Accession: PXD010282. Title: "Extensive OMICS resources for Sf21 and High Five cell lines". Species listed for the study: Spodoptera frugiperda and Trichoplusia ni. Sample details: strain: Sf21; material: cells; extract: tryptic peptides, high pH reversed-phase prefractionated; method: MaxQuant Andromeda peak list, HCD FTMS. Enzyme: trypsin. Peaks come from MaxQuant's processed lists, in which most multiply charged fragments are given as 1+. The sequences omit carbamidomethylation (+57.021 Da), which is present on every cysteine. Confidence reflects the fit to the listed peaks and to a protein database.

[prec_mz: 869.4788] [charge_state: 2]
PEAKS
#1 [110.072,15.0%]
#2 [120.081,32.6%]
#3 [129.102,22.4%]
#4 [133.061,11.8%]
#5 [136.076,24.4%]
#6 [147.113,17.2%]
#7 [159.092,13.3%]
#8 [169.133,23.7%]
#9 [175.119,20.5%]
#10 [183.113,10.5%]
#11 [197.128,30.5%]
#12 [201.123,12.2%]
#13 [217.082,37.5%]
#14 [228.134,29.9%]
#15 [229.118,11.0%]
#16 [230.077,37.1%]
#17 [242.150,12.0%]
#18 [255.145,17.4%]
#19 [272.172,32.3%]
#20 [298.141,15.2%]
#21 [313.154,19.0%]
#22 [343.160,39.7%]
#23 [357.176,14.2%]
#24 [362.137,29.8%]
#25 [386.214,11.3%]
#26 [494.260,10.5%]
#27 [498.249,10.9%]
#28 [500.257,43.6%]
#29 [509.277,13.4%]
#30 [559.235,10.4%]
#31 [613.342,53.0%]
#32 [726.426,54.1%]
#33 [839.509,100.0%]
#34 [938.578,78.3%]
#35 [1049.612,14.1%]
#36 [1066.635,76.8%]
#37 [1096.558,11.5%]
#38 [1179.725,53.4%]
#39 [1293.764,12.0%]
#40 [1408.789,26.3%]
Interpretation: TDLN(+0.98)NLQVLLINNPR
Posterior probability: 98%
Modifications: deamidation on N4
Formula: C75H128N22O25
Calculated monoisotopic mass: 1736.9421 Da
Mass error: +0.5 ppm
Cleavages seen: 13 of 14
Peaks accounted for:
y7: 839.509
y8: 938.578
y9: 1066.635
y6: 726.426
y10: 1179.725
y5: 613.342
y4: 500.257
LN(+0.98)N internal: 343.160
b2: 217.082
N(+0.98)N internal: 230.077
y2: 272.172
NL internal: 228.134
y12: 1408.789
y1: 175.119
y2-NH3: 255.145
y9-NH3: 1049.612
DL-CO internal: 201.123
y11: 1293.764
LQ internal: 242.150
y3: 386.214
DL internal: 229.118
b5: 559.235